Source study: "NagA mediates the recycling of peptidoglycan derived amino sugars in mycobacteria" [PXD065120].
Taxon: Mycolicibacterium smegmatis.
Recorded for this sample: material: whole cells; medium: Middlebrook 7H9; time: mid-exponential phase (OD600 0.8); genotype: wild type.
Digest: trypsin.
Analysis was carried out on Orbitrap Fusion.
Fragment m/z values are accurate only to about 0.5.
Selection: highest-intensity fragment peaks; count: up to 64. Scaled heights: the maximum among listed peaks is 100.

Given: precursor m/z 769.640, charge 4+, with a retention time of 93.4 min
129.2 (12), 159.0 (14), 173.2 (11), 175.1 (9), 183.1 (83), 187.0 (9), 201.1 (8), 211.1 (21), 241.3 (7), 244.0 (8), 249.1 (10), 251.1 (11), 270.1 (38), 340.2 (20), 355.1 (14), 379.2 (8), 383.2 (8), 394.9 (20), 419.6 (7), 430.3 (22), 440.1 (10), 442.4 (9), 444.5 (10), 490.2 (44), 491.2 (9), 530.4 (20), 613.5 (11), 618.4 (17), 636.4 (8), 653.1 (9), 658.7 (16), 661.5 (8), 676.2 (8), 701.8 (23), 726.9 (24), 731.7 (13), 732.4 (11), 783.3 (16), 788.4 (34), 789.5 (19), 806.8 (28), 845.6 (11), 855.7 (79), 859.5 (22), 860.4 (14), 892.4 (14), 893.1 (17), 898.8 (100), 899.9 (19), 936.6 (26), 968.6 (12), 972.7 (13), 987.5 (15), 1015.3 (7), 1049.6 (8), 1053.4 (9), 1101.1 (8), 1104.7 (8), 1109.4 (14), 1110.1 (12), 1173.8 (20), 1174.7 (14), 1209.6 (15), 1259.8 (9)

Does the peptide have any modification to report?
None.

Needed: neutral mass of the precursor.
3074.531 Da = 4 × (m/z − 1.00728).

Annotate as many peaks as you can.
175.1,y1
490.2,y4
618.4,y5
788.4,y7
394.9,y7++
859.5,y8
530.4,y10++
1259.8,y12
731.7,y14++
987.5,y19++
1173.8,y22++
1209.6,y23++
855.7,y24+++
898.8,y25+++
173.2,b2
270.1,b3
383.2,b4
355.1,a4
430.3,y8++ or b8++
1109.4,y21++ or b21++
491.2,y4 iso1
789.5,y7 iso1
860.4,y8 iso1

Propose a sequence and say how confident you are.
GDPIEFAEDEGIRANTTAESLAGLKPAFR (confidence 99%)

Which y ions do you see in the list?
y1, y4, y5, y7, y8, y10, y12, y14, y19, y22, y23, y24 and y25.

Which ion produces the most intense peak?
m/z 898.8, ion y25+++, the last 25 residues (EFAEDEGIRANTTAESLAGLKPAFR), charge 3+.

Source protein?
Probable acetyl-CoA acetyltransferase (MSMEG_4920, A0R1Y7), residues 205 to 233.